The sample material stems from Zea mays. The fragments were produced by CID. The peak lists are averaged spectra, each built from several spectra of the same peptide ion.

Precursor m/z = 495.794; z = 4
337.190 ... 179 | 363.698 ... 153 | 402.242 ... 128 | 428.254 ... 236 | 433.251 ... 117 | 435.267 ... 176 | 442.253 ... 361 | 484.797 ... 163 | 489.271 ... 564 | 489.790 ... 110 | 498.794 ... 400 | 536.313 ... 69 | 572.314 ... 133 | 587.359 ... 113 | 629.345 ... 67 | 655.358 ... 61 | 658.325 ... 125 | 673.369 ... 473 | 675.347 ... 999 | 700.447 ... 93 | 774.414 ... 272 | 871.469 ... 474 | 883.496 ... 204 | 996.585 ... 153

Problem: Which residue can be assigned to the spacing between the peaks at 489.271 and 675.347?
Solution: For a gap of 186.076, the match is tryptophan (W), with residue mass 186.079.

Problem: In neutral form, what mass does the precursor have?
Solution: 1979.147 Da, i.e. (m/z − 1.00728) × 4.

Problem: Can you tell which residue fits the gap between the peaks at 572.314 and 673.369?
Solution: Peak-to-peak difference 101.055; matches threonine (T), residue mass 101.048.

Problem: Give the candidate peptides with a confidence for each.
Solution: HLAIHTPIIIPVWSQVR, probability 99%

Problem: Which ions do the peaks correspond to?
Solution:
y(3): 402.242
y(4): 489.271
y(5): 675.347
y(6): 774.414
y(7): 871.469
b(4): 435.267
b(5): 572.314
b(6): 673.369
b(6)^2: 337.190
b(8): 883.496
b(8)^2: 442.253
b(9): 996.585
b(9)^2: 498.794
y(5)-NH3: 658.325
b(6)-H2O: 655.358
b(8)-H2O^2: 433.251
b(9)-H2O^2: 489.790

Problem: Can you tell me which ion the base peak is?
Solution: m/z 675.347 is due to y(5), that is, the last 5 residues (WSQVR), charge 1+.

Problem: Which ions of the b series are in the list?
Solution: b4, b5, b6, b8 and b9.

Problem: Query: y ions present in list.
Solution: y3, y4, y5, y6 and y7.